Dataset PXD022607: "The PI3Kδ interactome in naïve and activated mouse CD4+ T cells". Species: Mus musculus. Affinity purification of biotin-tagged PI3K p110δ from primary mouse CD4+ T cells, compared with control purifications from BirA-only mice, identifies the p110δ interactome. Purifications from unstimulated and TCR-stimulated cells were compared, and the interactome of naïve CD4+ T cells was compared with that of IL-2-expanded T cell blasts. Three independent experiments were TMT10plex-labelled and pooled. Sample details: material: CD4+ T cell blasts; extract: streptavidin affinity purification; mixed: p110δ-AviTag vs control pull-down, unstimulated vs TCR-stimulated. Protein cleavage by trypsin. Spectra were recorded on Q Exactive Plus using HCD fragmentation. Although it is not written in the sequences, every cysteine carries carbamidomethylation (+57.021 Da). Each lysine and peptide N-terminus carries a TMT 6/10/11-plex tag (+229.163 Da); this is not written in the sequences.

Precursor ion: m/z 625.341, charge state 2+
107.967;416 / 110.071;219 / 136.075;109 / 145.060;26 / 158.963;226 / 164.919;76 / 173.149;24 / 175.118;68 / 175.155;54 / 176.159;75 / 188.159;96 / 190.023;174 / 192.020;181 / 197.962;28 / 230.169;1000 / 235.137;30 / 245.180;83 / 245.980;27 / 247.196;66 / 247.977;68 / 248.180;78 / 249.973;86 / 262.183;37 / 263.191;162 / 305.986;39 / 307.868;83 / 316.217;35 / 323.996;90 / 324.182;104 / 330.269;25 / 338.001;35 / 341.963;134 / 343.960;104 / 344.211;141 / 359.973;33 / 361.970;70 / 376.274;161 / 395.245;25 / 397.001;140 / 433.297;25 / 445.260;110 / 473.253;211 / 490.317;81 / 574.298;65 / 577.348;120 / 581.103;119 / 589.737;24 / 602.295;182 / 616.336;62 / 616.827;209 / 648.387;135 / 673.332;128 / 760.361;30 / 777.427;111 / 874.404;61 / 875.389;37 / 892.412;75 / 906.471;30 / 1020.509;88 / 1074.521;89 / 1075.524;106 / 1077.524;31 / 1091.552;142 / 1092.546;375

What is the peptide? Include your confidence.
NEEASNK (99%)

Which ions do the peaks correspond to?
230.17: cleaved tag; 316.22: a1+; 344.21: b1+; 376.27: y1+; 445.26: a2+; 473.25: b2+; 490.32: y2+; 574.30: a3+; 577.35: y3+; 602.30: b3+; 616.34: precursor-H2O++; 616.83: precursor-NH3++; 648.39: y4+; 673.33: b4+; 760.36: b5+; 777.43: y5+; 874.40: b6+; 906.47: y6+

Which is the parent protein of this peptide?
Guanylate-binding protein 6 (Gbp6, A0A0G2JDV3), residues 396 to 402; it is shared, with other genes numbering 3.

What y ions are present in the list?
y1, y2, y3, y4, y5 and y6.

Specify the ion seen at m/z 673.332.
That peak, m/z 673.332, is b4+: the first 4 residues (NEEA), charge 1+.

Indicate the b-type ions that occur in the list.
b1, b2, b3, b4, b5 and b6.